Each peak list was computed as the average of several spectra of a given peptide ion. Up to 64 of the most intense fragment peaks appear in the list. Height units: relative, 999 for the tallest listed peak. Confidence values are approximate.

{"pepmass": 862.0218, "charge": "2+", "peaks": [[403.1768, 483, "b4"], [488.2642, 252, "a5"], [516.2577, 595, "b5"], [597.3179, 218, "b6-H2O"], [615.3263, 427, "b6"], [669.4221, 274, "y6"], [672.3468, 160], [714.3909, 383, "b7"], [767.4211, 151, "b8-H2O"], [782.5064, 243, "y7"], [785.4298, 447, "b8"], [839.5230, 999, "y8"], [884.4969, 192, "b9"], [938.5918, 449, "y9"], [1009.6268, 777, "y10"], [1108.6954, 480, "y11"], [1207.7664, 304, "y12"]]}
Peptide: SSLDIVVAVGLLQLAPK, 0.99
Theoretical neutral mass: 1722.0291 Da
Matched intensity: 98%
Cleavages seen: 8 of 16
Order not shown by the fragments: S1-D4, L12-K17

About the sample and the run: Sample from Zea mays. Fragmentation: CID.